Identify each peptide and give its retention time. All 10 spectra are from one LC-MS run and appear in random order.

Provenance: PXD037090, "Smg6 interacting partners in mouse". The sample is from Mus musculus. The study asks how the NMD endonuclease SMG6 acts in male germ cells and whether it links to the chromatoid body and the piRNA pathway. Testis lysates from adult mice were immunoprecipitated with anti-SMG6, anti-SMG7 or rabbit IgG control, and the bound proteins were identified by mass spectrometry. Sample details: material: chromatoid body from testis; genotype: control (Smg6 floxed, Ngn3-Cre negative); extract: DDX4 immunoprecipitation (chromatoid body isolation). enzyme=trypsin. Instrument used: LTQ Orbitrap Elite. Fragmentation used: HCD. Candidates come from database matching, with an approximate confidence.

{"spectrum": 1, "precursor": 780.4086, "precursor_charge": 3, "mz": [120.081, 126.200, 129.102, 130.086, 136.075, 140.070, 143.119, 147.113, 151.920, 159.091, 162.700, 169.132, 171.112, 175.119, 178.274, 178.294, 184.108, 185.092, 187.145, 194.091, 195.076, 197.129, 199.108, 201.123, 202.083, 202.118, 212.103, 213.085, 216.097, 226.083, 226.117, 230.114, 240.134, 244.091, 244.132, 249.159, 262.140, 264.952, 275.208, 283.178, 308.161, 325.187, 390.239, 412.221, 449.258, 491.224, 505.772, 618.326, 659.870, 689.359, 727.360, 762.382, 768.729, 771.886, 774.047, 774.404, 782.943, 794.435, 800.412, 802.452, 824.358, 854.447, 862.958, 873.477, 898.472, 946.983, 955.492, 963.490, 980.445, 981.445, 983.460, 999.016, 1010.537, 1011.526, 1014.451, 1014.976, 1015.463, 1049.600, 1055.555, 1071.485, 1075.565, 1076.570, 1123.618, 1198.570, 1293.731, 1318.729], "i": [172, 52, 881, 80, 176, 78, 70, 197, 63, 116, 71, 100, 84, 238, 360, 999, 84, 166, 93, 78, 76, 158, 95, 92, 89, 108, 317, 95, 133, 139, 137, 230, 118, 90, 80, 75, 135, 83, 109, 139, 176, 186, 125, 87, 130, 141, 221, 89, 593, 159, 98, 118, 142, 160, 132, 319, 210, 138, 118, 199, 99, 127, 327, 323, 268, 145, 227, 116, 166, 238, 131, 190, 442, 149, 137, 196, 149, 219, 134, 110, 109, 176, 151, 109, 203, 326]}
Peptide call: QTISNAC(cam)GTIGLIHAIANNKDK
Assignment confidence: 0.99
Alternative assignments: none found
Peak labels: y1-H2O 129.102 | y9 1010.537 | y16++ 862.958 | y8 873.477 | precursor-H2O+++ 774.404 | b2-H2O 212.103 | y17++ 898.472 | b2 230.114 | y18++ 955.492 | y9++ 505.772 | y15++ 782.943 | y12 1293.731 | y7 802.452 | y1 147.113 | y19++ 999.016 | b3-H2O 325.187 | y6 689.359 | y10 1123.618 | y18-NH3++ 946.983 | y2 262.140 | y20++ 1055.555 | y16-NH3++ 854.447 | y3 390.239 | a2 202.118 | b2-NH3 213.085 | y5 618.326 | b4-H2O 412.221 | y2-H2O 244.132 | y1-NH3 130.086
RT (min): 20.5

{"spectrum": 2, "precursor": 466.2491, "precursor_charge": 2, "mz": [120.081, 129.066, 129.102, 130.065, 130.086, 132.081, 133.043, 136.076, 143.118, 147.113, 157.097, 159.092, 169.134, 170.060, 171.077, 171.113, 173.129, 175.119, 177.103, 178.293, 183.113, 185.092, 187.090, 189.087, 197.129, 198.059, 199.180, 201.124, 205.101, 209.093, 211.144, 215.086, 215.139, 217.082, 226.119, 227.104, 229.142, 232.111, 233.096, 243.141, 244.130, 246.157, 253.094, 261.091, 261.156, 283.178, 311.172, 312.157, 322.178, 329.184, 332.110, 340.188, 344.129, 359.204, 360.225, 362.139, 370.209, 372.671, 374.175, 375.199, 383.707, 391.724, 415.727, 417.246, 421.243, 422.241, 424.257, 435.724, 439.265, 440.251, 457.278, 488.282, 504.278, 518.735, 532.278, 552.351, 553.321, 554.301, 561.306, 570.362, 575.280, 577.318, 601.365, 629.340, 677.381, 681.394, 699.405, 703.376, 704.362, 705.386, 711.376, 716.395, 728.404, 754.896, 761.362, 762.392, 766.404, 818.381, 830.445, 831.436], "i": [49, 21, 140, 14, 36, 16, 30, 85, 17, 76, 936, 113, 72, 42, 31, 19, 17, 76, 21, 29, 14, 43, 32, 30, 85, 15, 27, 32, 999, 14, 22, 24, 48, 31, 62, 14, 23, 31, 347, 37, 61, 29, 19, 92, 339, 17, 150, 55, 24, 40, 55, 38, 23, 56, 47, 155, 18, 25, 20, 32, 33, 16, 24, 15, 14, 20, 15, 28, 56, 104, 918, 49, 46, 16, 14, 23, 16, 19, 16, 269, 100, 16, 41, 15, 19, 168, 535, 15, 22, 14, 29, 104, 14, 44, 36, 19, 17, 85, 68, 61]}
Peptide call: TMELPVNK
Assignment confidence: 0.99
Alternative assignments: none found
Peak labels: a2 205.101 | y4 457.278 | y6 699.405 | b2 233.096 | y2 261.156 | y5 570.362 | y6-H2O 681.394 | b3 362.139 | PVN internal 311.172 | y1-H2O 129.102 | y4-NH3 440.251 | ME internal 261.091 | PV internal 197.129 | y1 147.113 | PV-CO internal 169.134 | y7 830.445 | y2-NH3 244.130 | y4-H2O 439.265 | y3 360.225 | ELP internal 340.188 | y1-NH3 130.086 | y7++ 415.727 | ELP-H2O internal 322.178 | b2-H2O 215.086 | y4++ 229.142 | b3-H2O 344.129 | LP internal 211.144 | MEL internal 374.175 | LPVN internal 424.257
RT (min): 12.9

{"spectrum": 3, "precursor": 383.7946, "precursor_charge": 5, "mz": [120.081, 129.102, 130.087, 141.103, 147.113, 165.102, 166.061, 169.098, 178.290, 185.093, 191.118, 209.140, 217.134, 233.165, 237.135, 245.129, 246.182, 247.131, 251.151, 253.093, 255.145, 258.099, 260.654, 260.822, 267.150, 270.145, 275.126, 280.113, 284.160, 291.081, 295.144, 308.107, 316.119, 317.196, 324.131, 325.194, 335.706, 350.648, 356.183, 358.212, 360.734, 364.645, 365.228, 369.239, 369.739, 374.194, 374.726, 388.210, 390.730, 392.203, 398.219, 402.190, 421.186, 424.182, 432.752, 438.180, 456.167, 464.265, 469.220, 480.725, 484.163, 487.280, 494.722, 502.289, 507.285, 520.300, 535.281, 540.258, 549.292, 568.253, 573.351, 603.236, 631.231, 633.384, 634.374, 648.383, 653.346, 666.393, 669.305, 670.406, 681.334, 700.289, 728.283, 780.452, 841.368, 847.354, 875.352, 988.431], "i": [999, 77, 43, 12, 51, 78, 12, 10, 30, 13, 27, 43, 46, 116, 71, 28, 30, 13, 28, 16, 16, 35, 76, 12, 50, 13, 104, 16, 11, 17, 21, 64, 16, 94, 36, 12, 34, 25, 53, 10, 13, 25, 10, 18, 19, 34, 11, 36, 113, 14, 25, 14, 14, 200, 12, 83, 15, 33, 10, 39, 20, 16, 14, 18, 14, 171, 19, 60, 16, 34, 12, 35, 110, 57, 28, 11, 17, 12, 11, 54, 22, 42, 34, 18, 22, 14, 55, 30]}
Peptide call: FC(cam)ADHPFLFFIHHVK
Assignment confidence: 0.99
Alternative assignments: none found
Peak labels: immonium F 120.081 | y4 520.300 | y6++ 390.730 | b5 631.231 | HH internal 275.126 | y5++ 317.196 | b7++ 438.180 | y1-H2O 129.102 | y4++ 260.654 | HV internal 237.135 | b2 308.107 | y5 633.384 | b7 875.352 | y1 147.113 | FF-CO internal 267.150 | PF-CO internal 217.134 | y1-NH3 130.087 | HV-CO internal 209.140 | a6 700.289 | ADH internal 324.131 | IHH internal 388.210 | a5 603.236 | b9++ 568.253 | b6 728.283 | HHV internal 374.194 | y7++ 464.265 | y2 246.182 | b8 988.431 | IH internal 251.151 | PF internal 245.129 | b6++ 364.645 | FIH internal 398.219 | FF internal 295.144 | C(cam)ADH internal 484.163 | FIHH internal 535.281 | y6 780.452 | y4-H2O 502.289 | IHHV internal 487.280 | b5++ 316.119 | a2 280.113 | DH internal 253.093 | a7 847.354 | ADHP internal 421.186 | b8++ 494.722 | HH-CO internal 247.131 | y6+++ 260.822 | y3-H2O 365.228 | PFL internal 358.212
RT (min): 22.8

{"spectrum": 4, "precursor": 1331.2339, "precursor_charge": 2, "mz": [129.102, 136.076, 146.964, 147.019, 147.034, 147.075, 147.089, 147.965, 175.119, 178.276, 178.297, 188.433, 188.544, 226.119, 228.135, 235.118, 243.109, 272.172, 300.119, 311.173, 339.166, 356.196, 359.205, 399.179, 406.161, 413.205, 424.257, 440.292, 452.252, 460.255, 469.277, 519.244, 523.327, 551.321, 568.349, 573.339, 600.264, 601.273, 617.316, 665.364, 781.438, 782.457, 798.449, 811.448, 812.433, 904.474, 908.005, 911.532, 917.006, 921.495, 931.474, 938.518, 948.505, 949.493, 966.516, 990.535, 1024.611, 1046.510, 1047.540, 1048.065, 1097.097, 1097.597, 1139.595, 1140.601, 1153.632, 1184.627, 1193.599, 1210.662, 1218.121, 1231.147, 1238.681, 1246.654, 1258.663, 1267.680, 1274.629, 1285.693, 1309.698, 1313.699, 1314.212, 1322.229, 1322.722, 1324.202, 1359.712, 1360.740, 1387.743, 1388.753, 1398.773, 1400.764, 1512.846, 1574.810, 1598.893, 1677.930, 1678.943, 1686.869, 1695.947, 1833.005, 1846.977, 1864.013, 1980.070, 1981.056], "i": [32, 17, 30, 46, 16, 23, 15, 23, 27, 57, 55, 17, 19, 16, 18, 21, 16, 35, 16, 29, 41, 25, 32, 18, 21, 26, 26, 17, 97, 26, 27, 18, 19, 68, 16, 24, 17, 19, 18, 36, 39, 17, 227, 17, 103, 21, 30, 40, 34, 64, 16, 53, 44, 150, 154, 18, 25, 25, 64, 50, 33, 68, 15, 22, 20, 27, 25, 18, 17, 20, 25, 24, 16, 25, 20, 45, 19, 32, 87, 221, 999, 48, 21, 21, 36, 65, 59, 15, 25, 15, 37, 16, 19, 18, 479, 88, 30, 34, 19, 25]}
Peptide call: QGGLLVNFHPSILTC(cam)LLPQLTSPR
Assignment confidence: 0.99
Alternative assignments: none found
Peak labels: precursor-NH3++ 1322.722 | y15 1695.947 | y7 798.449 | precursor-H2O++ 1322.229 | b9 966.516 | b9-NH3 949.493 | b8-NH3 812.433 | b5-NH3 452.252 | y16 1833.005 | b6-NH3 551.321 | y19++ iso1 1097.597 | y12 1398.773 | a9 938.518 | y11 1285.693 | b9-H2O 948.505 | b4-NH3 339.166 | y8 911.532 | y14 1598.893 | b7-NH3 665.364 | y2 272.172 | b17 1864.013 | y16++ 917.006 | y19++ 1097.097 | y3 359.205 | b17-NH3 1846.977 | y16-H2O++ 908.005 | b5 469.277 | y1 175.119 | y4 460.255 | y22++ 1238.681 | y11-H2O 1267.680 | b4 356.196 | y9 1024.611 | y5 573.339 | b12-NH3 1246.654 | HP internal 235.118 | y20++ 1153.632 | y15-H2O iso1 1678.943 | y17 1980.070 | NFH internal 399.179 | GGL internal 228.135 | y17++ 990.535 | b8-H2O 811.448 | b6 568.349 | PQ internal 226.119 | b3 243.109 | y15-H2O 1677.930
RT (min): 35.2

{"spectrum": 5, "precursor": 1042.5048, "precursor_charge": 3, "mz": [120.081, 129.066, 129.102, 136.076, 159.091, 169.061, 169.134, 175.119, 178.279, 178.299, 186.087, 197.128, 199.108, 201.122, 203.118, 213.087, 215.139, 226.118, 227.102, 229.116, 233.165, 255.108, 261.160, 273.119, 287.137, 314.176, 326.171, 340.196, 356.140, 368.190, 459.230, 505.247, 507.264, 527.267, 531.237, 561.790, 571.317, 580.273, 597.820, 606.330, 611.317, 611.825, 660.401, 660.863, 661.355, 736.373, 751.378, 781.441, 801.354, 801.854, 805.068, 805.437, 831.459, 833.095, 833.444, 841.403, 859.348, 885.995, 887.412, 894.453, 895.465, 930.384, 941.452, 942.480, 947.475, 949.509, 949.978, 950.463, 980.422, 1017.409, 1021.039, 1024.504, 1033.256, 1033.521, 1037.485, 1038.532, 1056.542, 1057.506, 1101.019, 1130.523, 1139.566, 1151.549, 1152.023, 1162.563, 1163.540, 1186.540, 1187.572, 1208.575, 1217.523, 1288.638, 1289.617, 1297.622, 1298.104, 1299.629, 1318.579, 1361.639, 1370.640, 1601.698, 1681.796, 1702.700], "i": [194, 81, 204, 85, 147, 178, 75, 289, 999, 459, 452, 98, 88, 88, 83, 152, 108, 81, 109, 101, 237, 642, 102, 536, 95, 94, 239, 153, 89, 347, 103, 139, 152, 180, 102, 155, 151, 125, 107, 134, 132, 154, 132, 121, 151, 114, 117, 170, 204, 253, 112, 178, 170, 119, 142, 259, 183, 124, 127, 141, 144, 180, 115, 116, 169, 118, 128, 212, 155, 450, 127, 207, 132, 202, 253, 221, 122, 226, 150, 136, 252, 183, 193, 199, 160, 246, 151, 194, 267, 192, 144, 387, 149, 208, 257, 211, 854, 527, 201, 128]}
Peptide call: GQSLPDILTQLGEATPWTSLSAC(cam)GDSAGHR
Assignment confidence: 0.99
Alternative assignments: none found
Peak labels: y26++ 1370.640 | b3-H2O 255.108 | b3 273.119 | y15 1601.698 | b2 186.087 | y10 1017.409 | b4-H2O 368.190 | y1 175.119 | y12 1217.523 | y13 1318.579 | y15++ iso1 801.854 | LPD internal 326.171 | y26-H2O++ 1361.639 | y15++ 801.354 | y8 859.348 | y22++ 1151.549 | y5 527.267 | y9 930.384 | b2-NH3 169.061 | y19++ 980.422 | y21++ 1101.019 | immonium W 159.091 | y11 1130.523 | y17++ 887.412 | b6-H2O 580.273
RT (min): 33.6

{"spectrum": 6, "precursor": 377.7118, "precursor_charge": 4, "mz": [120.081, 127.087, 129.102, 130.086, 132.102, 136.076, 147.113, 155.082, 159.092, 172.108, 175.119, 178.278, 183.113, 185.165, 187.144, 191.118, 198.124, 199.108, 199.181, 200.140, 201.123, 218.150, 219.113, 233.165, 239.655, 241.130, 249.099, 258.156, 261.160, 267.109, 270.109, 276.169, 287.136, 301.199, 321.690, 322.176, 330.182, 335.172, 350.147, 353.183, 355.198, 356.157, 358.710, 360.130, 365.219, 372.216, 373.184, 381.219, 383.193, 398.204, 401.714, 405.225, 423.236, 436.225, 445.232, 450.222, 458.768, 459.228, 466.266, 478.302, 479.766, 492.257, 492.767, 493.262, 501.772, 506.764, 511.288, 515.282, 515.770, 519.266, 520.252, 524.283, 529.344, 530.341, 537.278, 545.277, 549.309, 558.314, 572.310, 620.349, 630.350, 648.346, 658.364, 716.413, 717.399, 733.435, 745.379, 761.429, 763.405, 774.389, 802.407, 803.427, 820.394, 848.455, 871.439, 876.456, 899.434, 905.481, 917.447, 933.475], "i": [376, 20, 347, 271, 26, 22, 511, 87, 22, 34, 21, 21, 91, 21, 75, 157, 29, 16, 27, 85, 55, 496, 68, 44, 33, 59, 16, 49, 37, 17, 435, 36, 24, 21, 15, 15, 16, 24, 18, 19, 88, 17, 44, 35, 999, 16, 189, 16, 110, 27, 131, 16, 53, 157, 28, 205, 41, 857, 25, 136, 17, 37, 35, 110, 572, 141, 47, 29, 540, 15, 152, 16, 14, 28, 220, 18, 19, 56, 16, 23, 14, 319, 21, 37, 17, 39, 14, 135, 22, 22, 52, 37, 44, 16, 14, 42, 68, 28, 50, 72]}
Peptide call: TRDFKPGDLIFAK
Assignment confidence: 0.99
Alternative assignments: none found
Peak labels: y3 365.219 | b8++ 459.228 | b9++ 515.770 | y1 147.113 | y2 218.150 | PGD internal 270.109 | immonium F 120.081 | y1-H2O 129.102 | b5 648.346 | y1-NH3 130.086 | b8-H2O++ 450.222 | b3 373.184 | FA-CO internal 191.118 | b4 520.252 | b9-H2O++ 506.764 | y4 478.302 | b7++ 401.714 | PGDL internal 383.193 | y3++ 183.113 | PG internal 155.082 | y2-H2O 200.140 | FA internal 219.113 | b8-H2O 899.434 | b2-NH3 241.130 | y2-NH3 201.123 | b8 917.447 | b2 258.156 | IF-CO internal 233.165 | a4 492.257 | IF internal 261.160 | FK internal 276.169 | y4++ 239.655 | KPGD internal 398.204 | a5 620.349 | PG-CO internal 127.087 | b3-NH3 356.157 | b10++ 572.310
RT (min): 18.4

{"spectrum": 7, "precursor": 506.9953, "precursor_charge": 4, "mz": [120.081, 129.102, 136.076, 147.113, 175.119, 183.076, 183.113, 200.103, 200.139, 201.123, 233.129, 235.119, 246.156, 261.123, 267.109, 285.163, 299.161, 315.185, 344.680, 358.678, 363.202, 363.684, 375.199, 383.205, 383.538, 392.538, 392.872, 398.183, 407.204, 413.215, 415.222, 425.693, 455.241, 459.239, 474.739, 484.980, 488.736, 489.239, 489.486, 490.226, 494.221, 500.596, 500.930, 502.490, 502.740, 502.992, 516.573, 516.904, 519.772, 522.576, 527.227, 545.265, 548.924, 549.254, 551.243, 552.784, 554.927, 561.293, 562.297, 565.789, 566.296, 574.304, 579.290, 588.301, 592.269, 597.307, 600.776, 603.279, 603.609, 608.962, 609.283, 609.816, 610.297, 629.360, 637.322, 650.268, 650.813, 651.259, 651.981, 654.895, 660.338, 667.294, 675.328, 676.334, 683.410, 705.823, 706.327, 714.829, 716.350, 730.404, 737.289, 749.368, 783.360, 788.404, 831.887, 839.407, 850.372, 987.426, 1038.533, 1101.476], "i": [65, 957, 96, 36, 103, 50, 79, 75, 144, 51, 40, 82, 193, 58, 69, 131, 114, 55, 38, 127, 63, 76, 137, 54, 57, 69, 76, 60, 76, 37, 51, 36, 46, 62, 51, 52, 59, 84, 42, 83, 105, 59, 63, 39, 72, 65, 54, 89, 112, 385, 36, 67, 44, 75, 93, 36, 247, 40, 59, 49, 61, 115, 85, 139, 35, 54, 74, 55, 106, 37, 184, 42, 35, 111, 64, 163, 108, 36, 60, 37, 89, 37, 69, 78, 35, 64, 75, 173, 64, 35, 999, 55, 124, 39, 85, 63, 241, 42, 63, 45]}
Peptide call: AKYPHEVVNHLSC(cam)DEAR
Assignment confidence: 0.99
Alternative assignments: none found
Peak labels: y6 737.289 | y13+++ 522.576 | y14+++ 554.927 | y7 850.372 | y2 246.156 | y15+++ 609.283 | y12++ 714.829 | b2 200.139 | b10++ 588.301 | y3 375.199 | y13++ 783.360 | b5++ 299.161 | b9++ 519.772 | y8++ 494.221 | y1 175.119 | immonium Y 136.076 | y9++ 551.243 | b10-H2O++ 579.290 | y14++ 831.887 | y16++++ 489.239 | y4 490.226 | PH internal 235.119 | b2-NH3 183.113 | b10+++ iso1 392.872 | b6++ 363.684 | y12-H2O++ iso1 706.327 | y10++ 600.776 | precursor-NH3++++ 502.740 | HE internal 267.109 | b10+++ 392.538 | precursor-NH3++++ iso1 502.992 | y12-H2O++ 705.823 | b3 363.202 | b9 1038.533 | b12+++ 459.239 | y16+++ 651.981 | YPH internal 398.183 | PHEVV internal 562.297 | YP internal 261.123 | LS internal 201.123 | y9 1101.476 | y8 987.426 | y16++++ iso1 489.486 | YP-CO internal 233.129 | precursor-H2O++++ 502.490 | b7++ 413.215 | YPHE internal 527.227 | y7++ 425.693
RT (min): 10.0

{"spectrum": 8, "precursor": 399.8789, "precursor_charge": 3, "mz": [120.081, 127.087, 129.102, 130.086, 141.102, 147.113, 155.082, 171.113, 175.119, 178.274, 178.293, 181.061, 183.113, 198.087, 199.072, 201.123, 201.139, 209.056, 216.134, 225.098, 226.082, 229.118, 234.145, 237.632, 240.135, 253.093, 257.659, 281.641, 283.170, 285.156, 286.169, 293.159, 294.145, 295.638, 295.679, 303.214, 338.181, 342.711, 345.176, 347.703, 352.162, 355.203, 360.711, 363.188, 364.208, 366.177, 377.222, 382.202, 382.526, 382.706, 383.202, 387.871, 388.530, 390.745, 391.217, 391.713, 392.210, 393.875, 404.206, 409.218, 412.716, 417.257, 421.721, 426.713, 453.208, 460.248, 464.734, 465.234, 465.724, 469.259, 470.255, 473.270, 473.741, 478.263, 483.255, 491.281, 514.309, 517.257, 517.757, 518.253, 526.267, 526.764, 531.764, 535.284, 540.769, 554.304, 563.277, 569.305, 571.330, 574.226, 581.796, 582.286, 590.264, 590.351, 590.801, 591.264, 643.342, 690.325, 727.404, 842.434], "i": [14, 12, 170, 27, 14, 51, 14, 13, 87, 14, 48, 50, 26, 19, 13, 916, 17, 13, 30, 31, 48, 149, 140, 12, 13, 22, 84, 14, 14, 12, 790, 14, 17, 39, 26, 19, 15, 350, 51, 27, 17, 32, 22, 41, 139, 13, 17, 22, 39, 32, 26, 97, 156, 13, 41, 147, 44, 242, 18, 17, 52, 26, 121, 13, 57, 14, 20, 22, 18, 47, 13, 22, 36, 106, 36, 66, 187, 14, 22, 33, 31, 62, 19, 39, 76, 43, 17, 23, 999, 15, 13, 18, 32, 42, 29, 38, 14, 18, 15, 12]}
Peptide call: QNLDHVKESK
Assignment confidence: 0.99
Alternative assignments: none found
Peak labels: precursor-H2O+++ 393.875 | y1-H2O 129.102 | y2 234.145 | y6++ 364.208 | y7++ 421.721 | y8++ 478.263 | y4 491.281 | b4-H2O 453.208 | y7-H2O++ 412.716 | y3-H2O 345.176 | y1 147.113 | b2-NH3 226.082 | y8-H2O++ 469.259 | y5 590.351 | y3 363.188 | y9++ 535.284 | b5-H2O++ 295.638 | b8-H2O++ 473.741 | y6-H2O++ 355.203 | b5-H2O 590.264 | b2-H2O 225.098 | y2-H2O 216.134 | y1-NH3 130.086 | y5++ 295.679 | y4-H2O 473.270 | b6-NH3 690.325 | b7-H2O++ 409.218 | DHV internal 352.162 | b3-H2O 338.181 | y6 727.404 | b9-H2O++ 517.257 | LDH internal 366.177 | y4-NH3++ 237.632 | y7 842.434
RT (min): 7.3

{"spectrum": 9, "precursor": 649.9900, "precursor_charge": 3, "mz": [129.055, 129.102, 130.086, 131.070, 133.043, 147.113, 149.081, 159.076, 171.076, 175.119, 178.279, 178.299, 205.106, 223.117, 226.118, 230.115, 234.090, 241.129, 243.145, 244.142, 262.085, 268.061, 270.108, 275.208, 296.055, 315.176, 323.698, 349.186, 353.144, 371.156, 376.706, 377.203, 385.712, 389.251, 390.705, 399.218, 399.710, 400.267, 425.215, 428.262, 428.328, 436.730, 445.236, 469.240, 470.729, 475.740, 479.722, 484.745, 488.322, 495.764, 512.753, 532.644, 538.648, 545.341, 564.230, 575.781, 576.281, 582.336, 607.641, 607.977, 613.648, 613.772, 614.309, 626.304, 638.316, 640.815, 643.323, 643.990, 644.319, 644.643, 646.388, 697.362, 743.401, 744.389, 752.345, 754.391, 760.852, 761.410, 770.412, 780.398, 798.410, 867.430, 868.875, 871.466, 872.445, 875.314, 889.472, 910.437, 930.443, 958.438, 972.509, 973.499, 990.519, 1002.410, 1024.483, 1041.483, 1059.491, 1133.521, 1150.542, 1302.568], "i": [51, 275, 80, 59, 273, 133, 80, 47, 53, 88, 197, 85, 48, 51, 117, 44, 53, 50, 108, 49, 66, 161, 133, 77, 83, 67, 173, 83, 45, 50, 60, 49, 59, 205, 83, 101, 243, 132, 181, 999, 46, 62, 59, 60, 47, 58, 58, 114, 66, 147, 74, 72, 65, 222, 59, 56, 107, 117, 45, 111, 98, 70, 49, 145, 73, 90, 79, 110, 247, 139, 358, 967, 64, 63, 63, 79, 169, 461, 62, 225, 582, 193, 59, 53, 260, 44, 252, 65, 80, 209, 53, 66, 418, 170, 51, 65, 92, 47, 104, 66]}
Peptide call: SRALPGDTC(cam)TQDTGVNKK
Assignment confidence: 0.99
Alternative assignments: none found
Peak labels: b4 428.262 | b7 697.362 | b8 798.410 | y7 761.410 | y9 990.519 | y6 646.388 | y1-H2O 129.102 | immonium C(cam) 133.043 | y8-NH3 872.445 | y8 889.472 | precursor-NH3+++ 644.319 | b8++ 399.710 | b8-H2O 780.398 | y5 545.341 | b9 958.438 | y3 389.251 | y6++ 323.698 | y14++ 760.852 | y9++ 495.764 | y11++ 626.304 | y1 147.113 | PGD internal 270.108 | a4 400.267 | b6 582.336 | precursor-H2O+++ 643.990 | NK internal 243.145 | y10 1150.542 | b10 1059.491 | b7++ 349.186 | b8-H2O++ 390.705 | y1-NH3 130.086 | a9 930.443 | y2 275.208 | b3 315.176 | y9-NH3 973.499 | TC(cam) internal 262.085 | b12 1302.568 | y4 488.322 | b10-H2O 1041.483 | y7-H2O 743.401 | y14-NH3++ 752.345 | y7-NH3 744.389 | y8-NH3++ 436.730 | a8 770.412 | y8++ 445.236 | b9++ 479.722 | y10++ 575.781 | TC(cam)-CO internal 234.090 | y9-H2O 972.509 | y8-H2O 871.466 | PGDT internal 371.156 | b2 244.142 | y10-NH3 1133.521 | TG internal 159.076 | TQ internal 230.115
RT (min): 8.5

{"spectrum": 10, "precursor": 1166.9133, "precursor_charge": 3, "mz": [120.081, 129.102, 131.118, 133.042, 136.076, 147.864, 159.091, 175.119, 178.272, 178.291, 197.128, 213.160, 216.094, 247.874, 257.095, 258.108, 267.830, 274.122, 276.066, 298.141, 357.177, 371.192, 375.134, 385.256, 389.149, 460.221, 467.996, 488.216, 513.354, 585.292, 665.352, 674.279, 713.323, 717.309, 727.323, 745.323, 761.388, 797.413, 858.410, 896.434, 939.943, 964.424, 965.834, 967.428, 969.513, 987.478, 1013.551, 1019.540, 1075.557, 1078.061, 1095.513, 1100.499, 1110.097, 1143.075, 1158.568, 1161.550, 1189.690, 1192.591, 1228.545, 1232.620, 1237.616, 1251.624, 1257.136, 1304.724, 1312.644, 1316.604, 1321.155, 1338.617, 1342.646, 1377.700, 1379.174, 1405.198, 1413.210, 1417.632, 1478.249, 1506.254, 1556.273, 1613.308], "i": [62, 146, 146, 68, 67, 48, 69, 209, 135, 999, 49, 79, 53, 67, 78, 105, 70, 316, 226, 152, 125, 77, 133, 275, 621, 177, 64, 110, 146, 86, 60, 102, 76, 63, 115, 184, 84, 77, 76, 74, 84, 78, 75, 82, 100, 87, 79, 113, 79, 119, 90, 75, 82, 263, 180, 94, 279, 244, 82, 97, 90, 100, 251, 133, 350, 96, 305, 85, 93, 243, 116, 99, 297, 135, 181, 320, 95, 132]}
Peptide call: LC(cam)DVGEAIQEVMESYEVEIDGKTYQVKPIR
Assignment confidence: 0.99
Alternative assignments: none found
Peak labels: b3 389.149 | y22-NH3++ 1312.644 | y26++ 1506.254 | b2 274.122 | y22++ 1321.155 | y24++ 1413.210 | y10 1189.690 | y3 385.256 | y19++ 1143.075 | y21++ 1257.136 | y20++ 1192.591 | y23++ 1377.700 | C(cam)D internal 276.066 | y1 175.119 | b7 745.323 | a4 460.221 | y4 513.354 | C(cam)DV internal 375.134 | y11 1304.724 | y28++ 1613.308 | QEV internal 357.177 | b4 488.216 | QE internal 258.108 | b6 674.279 | y16++ 969.513 | IQE internal 371.192 | b8 858.410 | immonium C(cam) 133.042 | immonium Y 136.076
RT (min): 33.9